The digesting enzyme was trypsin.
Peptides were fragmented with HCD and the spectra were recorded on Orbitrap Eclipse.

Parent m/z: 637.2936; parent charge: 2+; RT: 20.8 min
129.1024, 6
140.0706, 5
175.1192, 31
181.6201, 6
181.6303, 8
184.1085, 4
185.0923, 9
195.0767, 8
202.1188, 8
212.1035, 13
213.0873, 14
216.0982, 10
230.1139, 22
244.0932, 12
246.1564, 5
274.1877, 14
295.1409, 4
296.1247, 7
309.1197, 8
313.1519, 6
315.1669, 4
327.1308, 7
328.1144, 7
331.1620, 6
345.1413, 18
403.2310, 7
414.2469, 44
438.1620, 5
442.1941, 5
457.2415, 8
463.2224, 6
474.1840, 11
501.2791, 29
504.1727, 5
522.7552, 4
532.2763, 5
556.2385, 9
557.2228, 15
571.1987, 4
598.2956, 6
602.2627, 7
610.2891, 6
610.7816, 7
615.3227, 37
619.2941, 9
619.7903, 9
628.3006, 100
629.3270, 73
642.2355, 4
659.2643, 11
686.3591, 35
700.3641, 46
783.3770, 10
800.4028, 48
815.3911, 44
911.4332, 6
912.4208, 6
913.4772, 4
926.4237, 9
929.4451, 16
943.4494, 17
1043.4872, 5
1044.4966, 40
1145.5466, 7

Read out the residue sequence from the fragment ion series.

With a charge of 2+, the precursor at m/z 637.2936 amounts to 1272.573 Da as a neutral molecule.

From a start of water plus a proton (19.018), the y ions read from the C-terminal end:
y1 175.1192: +156.1014 = R
y2 246.1564: +71.0372 = A
y4 414.2469: +168.0905 = possibly A + P (order not shown)
y5 501.2791: +87.0322 = S
y6 615.3227: +114.0436 = N
y7 686.3591: +71.0364 = A
y8 800.4028: +114.0437 = N
y9 929.4451: +129.0423 = E
y10 1043.4872: +114.0421 = N
What remains between the final y ion and the whole peptide (MH+)? 230.09 = possibly E + T, or M + V (order not shown)

b ladder from the N-terminus, baseline proton = 1.007:
b(n) 345.1413: +344.1340 = a gap of unknown composition
b(n) 474.1840: +129.0427 = E
b(n) 659.2643: +185.0803 = possibly A + N, or G + Q (order not shown)

Combined: {230.09}NENANS{168.0905}AR. These steps give only the mass of each gap.

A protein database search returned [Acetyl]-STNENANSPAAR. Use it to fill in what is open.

[Acetyl]-ST accounts for the 230.09 gap (calc. 230.090).
PA accounts for the 168.0905 gap (calc. 168.090).
Whole peptide: calculated 1272.569 Da, measured 1272.573.

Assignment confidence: 99%
Peak annotations:
m/z 800.40: y8
m/z 414.25: y4
m/z 615.32: y6
m/z 686.36: y7
m/z 175.12: y1
m/z 501.28: y5
m/z 345.14: b3
m/z 929.45: y9
m/z 213.09: b2-H2O
m/z 659.26: b6
m/z 474.18: b4
m/z 783.38: y8-NH3
m/z 327.13: b3-H2O
m/z 328.11: b3-NH3
m/z 912.42: y9-NH3
m/z 598.30: y6-NH3
m/z 911.43: y9-H2O
m/z 246.16: y2
m/z 1043.49: y10
m/z 571.20: b5-NH3
m/z 642.24: b6-NH3
Probably co-isolated: QTTQDAPEEVR, charge 2, m/z 637.31; its peaks: b2 230.11, y2 274.19, b3 331.16, y3 403.23, y4 532.28, y5 629.33, y6 700.36, y7 815.39, y8 943.45, y9 1044.50, y10 1145.55